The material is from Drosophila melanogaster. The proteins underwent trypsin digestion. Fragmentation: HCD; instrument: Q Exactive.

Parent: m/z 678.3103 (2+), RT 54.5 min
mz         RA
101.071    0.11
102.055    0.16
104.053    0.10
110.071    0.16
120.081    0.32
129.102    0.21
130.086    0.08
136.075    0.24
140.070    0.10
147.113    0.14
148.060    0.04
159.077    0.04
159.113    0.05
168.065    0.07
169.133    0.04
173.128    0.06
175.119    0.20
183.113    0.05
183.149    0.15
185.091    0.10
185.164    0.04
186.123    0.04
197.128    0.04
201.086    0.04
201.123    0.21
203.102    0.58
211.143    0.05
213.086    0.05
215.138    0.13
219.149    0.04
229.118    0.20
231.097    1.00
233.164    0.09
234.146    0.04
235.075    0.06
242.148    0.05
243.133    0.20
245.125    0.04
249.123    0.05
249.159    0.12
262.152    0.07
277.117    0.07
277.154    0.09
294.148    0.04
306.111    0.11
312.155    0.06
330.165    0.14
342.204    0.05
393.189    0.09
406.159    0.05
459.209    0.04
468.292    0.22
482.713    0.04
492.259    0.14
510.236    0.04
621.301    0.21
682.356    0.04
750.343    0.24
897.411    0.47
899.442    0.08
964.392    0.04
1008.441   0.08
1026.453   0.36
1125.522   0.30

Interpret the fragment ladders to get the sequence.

Precursor m/z = 678.3103, charge = 2+, neutral mass = 1354.606 Da.

y ions read from the C-terminal end; the starting point is water plus a proton (19.018):
y1 175.119: +156.101 = R
y2 262.152: +87.033 = S
y3 393.189: +131.037 = M
y4 492.259: +99.070 = V
y5 621.301: +129.042 = E
y6 750.343: +129.042 = E
y7 897.411: +147.068 = F
y8 1026.453: +129.042 = E
y9 1125.522: +99.069 = V
Difference between MH+ and the last y ion: 230.09 = a mass that would fit E + T, or M + V

b series from the N-terminal end, starting value H+ (1.007):
b2 231.097: +230.090 = a mass that would fit E + T, or M + V
b3 330.165: +99.068 = V
b4 459.209: +129.044 = E

Together the steps give <230.090>VEFEEVMSR, with each open stretch written as its mass.

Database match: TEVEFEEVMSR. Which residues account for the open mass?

TE weighs 230.090, for the gap of 230.090.
Whole peptide: calculated 1354.607 Da, measured 1354.606.

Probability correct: 0.99
Peak annotations: b2 (231.097); a2 (203.102); y7 (897.411); y8 (1026.453); F immonium (120.081); y9 (1125.522); y6 (750.343); int. EV-CO (201.123); y5 (621.301); int. EV (229.118); y1 (175.119); E immonium (102.055); y4 (492.259); b3 (330.165); M immonium (104.053); y3 (393.189); y8-H2O (1008.441); int. EF (277.117); y2 (262.152); b3-H2O (312.155); b2-H2O (213.086); int. EFE (406.159); int. EF-CO (249.123); b4 (459.209); y2-NH3 (245.125)